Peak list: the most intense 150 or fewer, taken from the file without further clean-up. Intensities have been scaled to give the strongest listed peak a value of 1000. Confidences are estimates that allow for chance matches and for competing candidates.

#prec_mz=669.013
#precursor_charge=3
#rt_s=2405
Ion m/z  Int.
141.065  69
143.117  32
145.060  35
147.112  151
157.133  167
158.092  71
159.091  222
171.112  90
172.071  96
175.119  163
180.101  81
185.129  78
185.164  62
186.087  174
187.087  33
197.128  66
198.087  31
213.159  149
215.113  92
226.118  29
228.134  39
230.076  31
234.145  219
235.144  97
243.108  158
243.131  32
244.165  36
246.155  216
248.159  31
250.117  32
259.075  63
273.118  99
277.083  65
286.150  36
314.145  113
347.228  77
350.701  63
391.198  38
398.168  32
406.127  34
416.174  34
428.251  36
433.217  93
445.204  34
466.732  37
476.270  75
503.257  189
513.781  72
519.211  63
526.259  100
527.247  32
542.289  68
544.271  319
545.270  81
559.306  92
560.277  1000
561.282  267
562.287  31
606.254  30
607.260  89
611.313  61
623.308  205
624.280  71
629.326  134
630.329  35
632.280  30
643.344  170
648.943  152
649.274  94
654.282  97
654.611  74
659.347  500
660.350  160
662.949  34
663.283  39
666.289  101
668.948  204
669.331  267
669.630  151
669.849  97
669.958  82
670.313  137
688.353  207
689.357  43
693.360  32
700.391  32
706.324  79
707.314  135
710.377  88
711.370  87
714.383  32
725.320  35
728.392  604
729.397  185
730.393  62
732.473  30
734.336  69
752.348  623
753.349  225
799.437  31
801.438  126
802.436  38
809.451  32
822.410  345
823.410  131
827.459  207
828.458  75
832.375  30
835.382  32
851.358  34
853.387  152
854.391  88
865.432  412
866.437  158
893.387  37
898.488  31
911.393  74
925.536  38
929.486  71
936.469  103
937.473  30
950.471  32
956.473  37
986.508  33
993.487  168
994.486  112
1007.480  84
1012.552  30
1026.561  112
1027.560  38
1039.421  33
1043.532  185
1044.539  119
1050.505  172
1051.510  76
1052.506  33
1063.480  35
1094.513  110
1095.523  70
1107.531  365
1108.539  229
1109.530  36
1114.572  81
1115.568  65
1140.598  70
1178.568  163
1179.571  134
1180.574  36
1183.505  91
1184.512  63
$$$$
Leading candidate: AIKNDSVVAGGGAIEM[Oxidation]ELSK
Confidence: 99%
Next best: none found
Monoisotopic mass: 2004.0198 Da; Bonds covered: 16 of 19; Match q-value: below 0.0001; Protein match: T-complex protein 1 subunit eta (CCT7, Q99832); Taxon: Homo sapiens
Ion assignments: {"147.112": "y1+", "234.145": "y2+", "347.228": "y3+", "476.270": "y4+", "623.308": "y5+", "752.348": "y6+", "865.432": "y7+", "433.217": "y7++", "936.469": "y8+", "993.487": "y9+", "1050.505": "y10+", "1107.531": "y11+", "1178.568": "y12+", "185.129": "b2+", "542.289": "b5+", "629.326": "b6+", "728.392": "b7+", "827.459": "b8+", "898.488": "b9+", "1140.598": "b13+", "559.306": "y5-CH4SO+", "688.353": "y6-CH4SO+", "734.336": "y6-H2O+", "801.438": "y7-CH4SO+", "929.486": "y9-CH4SO+", "986.508": "y10-CH4SO+", "1043.532": "y11-CH4SO+", "1114.572": "y12-CH4SO+", "611.313": "b6-H2O+", "710.377": "b7-H2O+", "711.370": "b7-NH3+", "809.451": "b8-H2O+", "157.133": "a2+", "172.071": "int. GGG", "186.087": "int. AGG", "228.134": "int. VAG", "243.108": "int. AGGG", "406.127": "int. EM[Oxidation]E", "416.174": "int. NDSV", "445.204": "int. KNDS", "519.211": "int. IEM[Oxidation]E", "630.329": "b6+ M+1", "689.357": "y6-CH4SO+ M+1", "729.397": "b7+ M+1", "753.349": "y6+ M+1", "802.436": "y7-CH4SO+ M+1", "828.458": "b8+ M+1", "866.437": "y7+ M+1", "937.473": "y8+ M+1", "994.486": "y9+ M+1", "1044.539": "y11-CH4SO+ M+1", "1051.510": "y10+ M+1", "1052.506": "y10+ M+2", "1108.539": "y11+ M+1", "1115.568": "y12-CH4SO+ M+1", "1179.571": "y12+ M+1", "1180.574": "y12+ M+2"}

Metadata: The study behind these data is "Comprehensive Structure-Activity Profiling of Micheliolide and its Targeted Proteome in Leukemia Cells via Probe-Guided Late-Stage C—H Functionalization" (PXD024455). The sample was obtained from Homo sapiens. The peptides come from proteins digested with trypsin. Setup: Q Exactive Plus, HCD.